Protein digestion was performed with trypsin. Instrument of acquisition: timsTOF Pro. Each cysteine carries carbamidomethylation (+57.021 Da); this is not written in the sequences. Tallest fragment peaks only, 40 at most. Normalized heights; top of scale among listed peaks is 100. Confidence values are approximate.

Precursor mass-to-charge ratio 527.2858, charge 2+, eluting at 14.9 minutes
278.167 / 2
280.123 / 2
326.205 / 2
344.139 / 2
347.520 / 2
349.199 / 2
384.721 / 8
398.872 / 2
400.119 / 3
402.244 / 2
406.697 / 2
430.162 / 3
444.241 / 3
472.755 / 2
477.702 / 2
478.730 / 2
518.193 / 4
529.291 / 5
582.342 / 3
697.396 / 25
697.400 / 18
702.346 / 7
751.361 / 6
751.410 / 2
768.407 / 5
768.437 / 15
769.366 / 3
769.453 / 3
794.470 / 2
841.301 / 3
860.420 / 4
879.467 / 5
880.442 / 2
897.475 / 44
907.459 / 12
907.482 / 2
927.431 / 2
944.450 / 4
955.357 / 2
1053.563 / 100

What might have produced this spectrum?
GVEAPRPAEK (prob. 99%)

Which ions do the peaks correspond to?
444.24: y4, 697.40: y6, 349.20: y6++, 768.44: y7, 384.72: y7++, 897.48: y8, 907.46: b9, 582.34: y5-H2O, 751.41: y7-NH3, 879.47: y8-H2O, 880.44: y8-NH3, 1053.56: parent